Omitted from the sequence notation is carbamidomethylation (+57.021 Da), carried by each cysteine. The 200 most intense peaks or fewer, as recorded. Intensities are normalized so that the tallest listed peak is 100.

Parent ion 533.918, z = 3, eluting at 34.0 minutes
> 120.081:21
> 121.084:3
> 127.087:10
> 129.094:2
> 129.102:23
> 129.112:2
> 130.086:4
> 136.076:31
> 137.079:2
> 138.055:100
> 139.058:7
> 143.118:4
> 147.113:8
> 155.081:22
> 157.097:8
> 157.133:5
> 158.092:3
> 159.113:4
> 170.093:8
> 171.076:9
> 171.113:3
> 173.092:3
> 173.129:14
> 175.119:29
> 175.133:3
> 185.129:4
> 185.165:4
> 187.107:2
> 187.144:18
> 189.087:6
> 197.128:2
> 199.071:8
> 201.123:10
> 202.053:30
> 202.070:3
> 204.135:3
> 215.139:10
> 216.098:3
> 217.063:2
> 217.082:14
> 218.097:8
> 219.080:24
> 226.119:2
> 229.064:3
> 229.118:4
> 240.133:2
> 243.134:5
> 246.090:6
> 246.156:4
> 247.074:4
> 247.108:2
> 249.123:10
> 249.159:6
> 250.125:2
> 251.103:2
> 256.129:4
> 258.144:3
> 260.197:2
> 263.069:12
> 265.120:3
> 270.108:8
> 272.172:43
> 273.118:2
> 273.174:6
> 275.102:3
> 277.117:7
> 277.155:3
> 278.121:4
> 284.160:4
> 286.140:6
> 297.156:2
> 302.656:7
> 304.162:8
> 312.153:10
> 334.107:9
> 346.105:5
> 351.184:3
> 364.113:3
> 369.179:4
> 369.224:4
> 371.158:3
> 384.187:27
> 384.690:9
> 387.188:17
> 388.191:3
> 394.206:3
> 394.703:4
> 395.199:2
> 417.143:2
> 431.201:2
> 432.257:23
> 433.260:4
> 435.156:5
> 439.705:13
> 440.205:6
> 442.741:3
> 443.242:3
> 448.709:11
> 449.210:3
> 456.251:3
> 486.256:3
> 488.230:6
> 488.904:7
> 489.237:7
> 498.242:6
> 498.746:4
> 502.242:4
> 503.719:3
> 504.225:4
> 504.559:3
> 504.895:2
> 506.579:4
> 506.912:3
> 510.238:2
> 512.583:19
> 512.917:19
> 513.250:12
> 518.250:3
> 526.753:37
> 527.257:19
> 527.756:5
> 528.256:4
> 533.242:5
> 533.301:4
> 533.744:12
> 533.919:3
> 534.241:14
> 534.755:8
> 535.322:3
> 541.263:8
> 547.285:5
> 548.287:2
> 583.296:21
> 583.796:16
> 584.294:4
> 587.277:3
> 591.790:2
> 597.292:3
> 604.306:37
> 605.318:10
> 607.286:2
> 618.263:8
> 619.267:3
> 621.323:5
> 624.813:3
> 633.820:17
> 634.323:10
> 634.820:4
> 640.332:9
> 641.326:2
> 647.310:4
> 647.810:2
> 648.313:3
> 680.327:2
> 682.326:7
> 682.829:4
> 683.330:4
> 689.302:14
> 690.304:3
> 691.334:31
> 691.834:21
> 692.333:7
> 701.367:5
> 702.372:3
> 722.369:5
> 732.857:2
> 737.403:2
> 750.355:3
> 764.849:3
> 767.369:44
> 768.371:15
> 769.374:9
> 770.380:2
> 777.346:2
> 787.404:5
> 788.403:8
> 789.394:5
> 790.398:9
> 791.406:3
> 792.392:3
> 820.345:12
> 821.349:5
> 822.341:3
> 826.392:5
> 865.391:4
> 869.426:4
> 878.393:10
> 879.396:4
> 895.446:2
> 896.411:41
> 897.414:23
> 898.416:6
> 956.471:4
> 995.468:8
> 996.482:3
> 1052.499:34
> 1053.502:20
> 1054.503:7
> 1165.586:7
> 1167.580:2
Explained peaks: 767.369 (y6), 896.411 (y7), 604.306 (y5), 526.753 (y9²⁺), 1052.499 (y9), 691.334 (y12²⁺), 136.076 (imm. Y), 175.119 (y1), 384.187 (y6²⁺), 219.080 (b2), 897.414 (y7 isotope), 432.257 (y3), 129.102 (internal GV-CO), 155.081 (b2-CH4SO), 583.296 (y10²⁺), 691.834 (y12²⁺ isotope), 1053.502 (y9 isotope), 527.257 (y9²⁺ isotope), 512.583 (parent-CH4SO³⁺), 512.917 (parent-CH4SO³⁺ isotope), 187.144 (internal TL-CO), 387.188 (internal DTLG), 633.820 (y11²⁺), 583.796 (y10²⁺ isotope), 768.371 (y6 isotope), 217.082 (internal DT), 439.705 (y7-H2O²⁺), 513.250 (parent-CH4SO³⁺ 2nd isotope), 263.069 (internal M(+15.99)D), 448.709 (y7²⁺), 201.123 (internal VE-CO), 215.139 (internal TL), 634.323 (y11²⁺ isotope), 878.393 (y7-H2O), 384.690 (y6²⁺ isotope), 640.332 (b7-CH4SO), 769.374 (b8-CH4SO), 334.107 (b3), 541.263 (b6-CH4SO), 304.162 (y2), 157.097 (internal GV), 199.071 (internal DT-H2O), 270.108 (b3-CH4SO), 692.333 (y12²⁺ 2nd isotope), 682.326 (y12-H2O²⁺), 1054.503 (y9 2nd isotope), 302.656 (y5²⁺), 489.237 (y8-H2O²⁺), 1165.586 (y10), 498.242 (y8²⁺), 440.205 (y7-H2O²⁺ isotope), 898.416 (y7 2nd isotope), 189.087 (internal DT-CO), 286.140 (internal GVE), 547.285 (y4), 435.156 (b4), 527.756 (y9²⁺ 2nd isotope), 879.396 (y7-H2O isotope), 528.256 (y9²⁺ 3rd isotope), 682.829 (y12-H2O²⁺ isotope), 143.118 (internal LG-CO), 584.294 (y10²⁺ 2nd isotope), 498.746 (y8²⁺ isotope), 634.820 (y11²⁺ 2nd isotope), 229.118 (internal VE), 433.260 (y3 isotope), 683.330 (y12-H2O²⁺ 2nd isotope), 624.813 (y11-H2O²⁺), 371.158 (b4-CH4SO), 171.113 (internal LG), 533.919 (parent³⁺), 258.144 (internal KE), 764.849 (y13²⁺), 449.210 (y7²⁺ isotope), 587.277 (y5-NH3), 158.092 (y1-NH3), 388.191 (internal DTLG isotope), 548.287 (y4 isotope), 770.380 (b8-CH4SO isotope), 510.238 (y13³⁺), 197.128 (internal TL-H2O), 240.133 (internal KE-H2O), 129.112 (imm. R), 417.143 (b4-H2O), 732.857 (y13-CH4SO²⁺), 137.079 (imm. Y isotope)
Candidate peptides:
1) AM(+15.99)DTLGVEYGDKER [near certain]
Formula: C66H106N18O26S
Theoretical neutral mass: 1598.7246 Da
Bonds covered: 13 of 13
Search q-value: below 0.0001
Protein match: Guanine nucleotide-binding protein G(o) subunit alpha (Gnao1, P18872)
Organism: Mus musculus
Neutral mass: 1598.732 Da
Order taken from the database: none

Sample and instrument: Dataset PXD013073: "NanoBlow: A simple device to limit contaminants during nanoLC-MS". The sample under study is from Mus musculus. The sample: material: brain tryptic digest; dose: 100 ng peptide injected. Protease used: trypsin. Mass spectrometer Q Exactive, fragmentation HCD.